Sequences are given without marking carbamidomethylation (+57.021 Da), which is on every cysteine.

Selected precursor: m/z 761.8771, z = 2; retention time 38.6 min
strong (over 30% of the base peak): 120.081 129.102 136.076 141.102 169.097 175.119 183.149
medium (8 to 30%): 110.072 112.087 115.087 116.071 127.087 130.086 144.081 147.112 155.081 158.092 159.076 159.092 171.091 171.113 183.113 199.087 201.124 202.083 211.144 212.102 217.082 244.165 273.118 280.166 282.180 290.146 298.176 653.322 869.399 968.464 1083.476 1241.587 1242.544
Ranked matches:
1. APLSAN(deam)VSESYLDR (leaning)
2. APLSANVSESYLDR as its M+1 isotope (doubtful)
A deamidated peptide is hard to tell from a heavier isotope of the unmodified one.
Measured neutral mass: 1521.740 Da
Interpreted peaks under the best match: 175.119 y1, 169.097 b2, 141.102 a2, 183.149 int(PL-CO), 136.076 imm. Y, 158.092 y1-NH3, 211.144 int(PL), 968.464 y8, 201.124 int(LS), 869.399 y7, 1241.587 y11, 280.166 int(PLS-H2O), 112.087 imm. R-NH3, 653.322 y5, 1083.476 y9, 159.076 int(SA), 217.082 int(SE), 290.146 y2, 298.176 int(PLS), 273.118 y2-NH3, 183.113 int(LS-H2O), 282.180 b3

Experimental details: Protease for the digest: trypsin. The peptide ions were fragmented by HCD.